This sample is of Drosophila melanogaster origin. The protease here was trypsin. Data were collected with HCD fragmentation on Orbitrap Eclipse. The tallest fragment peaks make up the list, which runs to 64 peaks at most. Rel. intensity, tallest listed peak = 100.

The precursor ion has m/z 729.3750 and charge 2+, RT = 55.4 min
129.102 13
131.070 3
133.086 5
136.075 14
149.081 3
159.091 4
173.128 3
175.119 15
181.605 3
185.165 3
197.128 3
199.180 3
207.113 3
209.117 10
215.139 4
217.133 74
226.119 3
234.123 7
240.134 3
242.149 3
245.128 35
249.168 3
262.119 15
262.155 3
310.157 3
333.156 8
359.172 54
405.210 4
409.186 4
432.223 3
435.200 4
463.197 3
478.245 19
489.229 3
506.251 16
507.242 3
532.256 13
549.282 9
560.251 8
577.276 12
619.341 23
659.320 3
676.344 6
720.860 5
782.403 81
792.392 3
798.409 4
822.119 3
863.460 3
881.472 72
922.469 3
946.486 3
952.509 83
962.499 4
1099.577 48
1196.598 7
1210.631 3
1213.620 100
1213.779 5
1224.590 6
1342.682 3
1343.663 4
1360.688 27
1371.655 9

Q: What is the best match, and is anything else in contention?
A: PFNFAVYLTTER
Confidence: secure
Runners-up: none found

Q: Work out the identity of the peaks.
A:
y10: 1213.620
y6: 782.403
a2: 217.133
y7: 881.472
b3: 359.172
y9: 1099.577
b2: 245.128
y11: 1360.688
y5: 619.341
y1: 175.119
internal-FN: 262.119
Imm-Y: 136.075
b5: 577.276
a5: 549.282
internal-NFA: 333.156
b5-NH3: 560.251
y10-NH3: 1196.598
internal-FN-CO: 234.123
b6: 676.344
prec-NH3(2+): 720.860
y3: 405.210
y11-NH3: 1343.663
internal-FNF: 409.186
internal-LT: 215.139
b6-NH3: 659.320
internal-LT-H2O: 197.128
internal-NFAV: 432.223
y4-NH3: 489.229
y7-H2O: 863.460
y11-H2O: 1342.682

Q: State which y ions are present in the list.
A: y1, y3, y5, y6, y7, y9, y10 and y11.

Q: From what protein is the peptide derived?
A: Apolipophorins (apolpp, Q9V496), residues 982 to 993 (not unique: other genes encoding it, 1).

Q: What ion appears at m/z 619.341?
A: The m/z 619.341 peak is y5, meaning the last 5 residues (LTTER), charge 1+.